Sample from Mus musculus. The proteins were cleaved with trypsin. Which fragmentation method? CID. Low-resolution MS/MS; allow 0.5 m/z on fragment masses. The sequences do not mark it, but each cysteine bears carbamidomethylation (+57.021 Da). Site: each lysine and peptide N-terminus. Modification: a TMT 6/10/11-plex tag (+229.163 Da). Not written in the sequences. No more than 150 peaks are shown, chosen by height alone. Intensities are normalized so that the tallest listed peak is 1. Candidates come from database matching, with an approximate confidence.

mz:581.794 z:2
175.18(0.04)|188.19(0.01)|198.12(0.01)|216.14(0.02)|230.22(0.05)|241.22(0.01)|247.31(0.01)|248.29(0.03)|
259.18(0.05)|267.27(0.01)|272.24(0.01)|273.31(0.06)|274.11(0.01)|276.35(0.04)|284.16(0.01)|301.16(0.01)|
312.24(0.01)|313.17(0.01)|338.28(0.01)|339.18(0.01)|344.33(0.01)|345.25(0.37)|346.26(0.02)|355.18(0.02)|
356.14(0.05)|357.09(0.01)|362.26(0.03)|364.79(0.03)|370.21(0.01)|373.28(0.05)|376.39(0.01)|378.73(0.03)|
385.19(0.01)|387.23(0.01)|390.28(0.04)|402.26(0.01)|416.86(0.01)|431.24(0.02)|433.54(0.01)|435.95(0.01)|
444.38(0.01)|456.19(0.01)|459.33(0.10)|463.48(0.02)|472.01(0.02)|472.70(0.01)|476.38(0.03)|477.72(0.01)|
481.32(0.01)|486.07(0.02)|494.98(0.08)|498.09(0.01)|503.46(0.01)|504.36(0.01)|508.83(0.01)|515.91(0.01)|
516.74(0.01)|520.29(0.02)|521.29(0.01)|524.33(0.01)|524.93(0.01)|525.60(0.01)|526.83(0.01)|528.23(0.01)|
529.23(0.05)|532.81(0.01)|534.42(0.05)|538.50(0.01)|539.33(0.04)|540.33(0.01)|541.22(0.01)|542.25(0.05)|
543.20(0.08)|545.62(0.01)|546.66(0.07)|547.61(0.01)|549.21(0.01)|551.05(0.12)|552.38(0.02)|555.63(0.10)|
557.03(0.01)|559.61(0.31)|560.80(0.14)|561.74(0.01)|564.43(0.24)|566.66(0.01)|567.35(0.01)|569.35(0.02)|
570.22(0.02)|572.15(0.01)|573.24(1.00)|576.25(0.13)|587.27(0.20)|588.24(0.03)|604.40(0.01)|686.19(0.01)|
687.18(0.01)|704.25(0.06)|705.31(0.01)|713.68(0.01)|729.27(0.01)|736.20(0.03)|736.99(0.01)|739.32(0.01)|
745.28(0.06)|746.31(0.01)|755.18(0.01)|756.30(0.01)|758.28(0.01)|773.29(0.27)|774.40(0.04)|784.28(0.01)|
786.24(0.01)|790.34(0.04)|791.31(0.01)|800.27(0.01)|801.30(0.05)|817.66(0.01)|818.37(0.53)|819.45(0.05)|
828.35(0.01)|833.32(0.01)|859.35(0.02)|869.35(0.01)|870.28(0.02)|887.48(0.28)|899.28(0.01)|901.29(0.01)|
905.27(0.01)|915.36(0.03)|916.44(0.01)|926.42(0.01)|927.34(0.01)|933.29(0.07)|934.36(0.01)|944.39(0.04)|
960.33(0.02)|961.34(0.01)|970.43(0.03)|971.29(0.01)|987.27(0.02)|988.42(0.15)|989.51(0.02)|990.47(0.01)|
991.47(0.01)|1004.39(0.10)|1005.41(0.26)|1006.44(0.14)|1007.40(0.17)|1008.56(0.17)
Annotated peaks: y1 +R at 175.18 | y3 +NT at 390.28 | y4 +W at 576.25 | y5 +Q at 704.25 | y6 +N at 818.37 | b1 +D at 345.25 | b2 +N at 459.33 | b3 +Q at 587.27 | b4 +W at 773.29 | b5 +N at 887.48 | b6 +T at 988.42 | y2-17 at 259.18 | y6-17 at 801.30 | b6-18 at 970.43 | p-18^2+ at 573.24 | b3 iso1 at 588.24 | y5 iso1 at 705.31 | b4 iso1 at 774.40 | y6 iso1 at 819.45 | b6-18 iso1 at 971.29 | b6 iso1 at 989.51
Putative IDs:
- DNQWNTR [99%]
Modifications: only the fixed ones | Elemental formula: C46[13C]4H76N15[15N]O16 | Monoisotopic mass: 1161.5730 Da | Bond coverage: 6 of 6 | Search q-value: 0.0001 | Protein's organism: Mus musculus